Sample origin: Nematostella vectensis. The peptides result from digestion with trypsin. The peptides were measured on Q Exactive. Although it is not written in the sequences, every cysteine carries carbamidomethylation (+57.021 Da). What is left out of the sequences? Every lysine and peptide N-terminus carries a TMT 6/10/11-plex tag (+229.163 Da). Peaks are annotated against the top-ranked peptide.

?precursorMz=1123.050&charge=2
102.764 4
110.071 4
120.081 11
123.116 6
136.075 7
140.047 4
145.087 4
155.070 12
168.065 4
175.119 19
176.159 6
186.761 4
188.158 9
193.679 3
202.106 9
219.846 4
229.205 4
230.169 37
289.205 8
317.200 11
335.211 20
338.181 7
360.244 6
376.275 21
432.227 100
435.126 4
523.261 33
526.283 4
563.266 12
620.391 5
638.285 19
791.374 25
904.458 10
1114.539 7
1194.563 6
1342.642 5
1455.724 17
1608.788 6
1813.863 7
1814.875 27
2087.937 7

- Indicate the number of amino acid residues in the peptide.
  Length: 18 residues.

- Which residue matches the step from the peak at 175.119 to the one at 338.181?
  The two peaks differ by 163.062; this matches tyrosine (Y), residue mass 163.063.

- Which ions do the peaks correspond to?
  175.119	y1 +R
338.181	y2 +Y
523.261	y4 +AN
638.285	y5 +D
1194.563	y11
1813.863	y16
317.200	b1 +S
432.227	b2 +N[Deamidated]
563.266	b3 +M
791.374	b5 +ID
904.458	b6 +I
289.205	a1
1114.539	parent-17(2+)
120.081	imm(F)
136.075	imm(Y)
230.169	tag ion

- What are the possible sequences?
  - SN[Deamidated]MIDIFAVTIGDDANYR (high, 99%)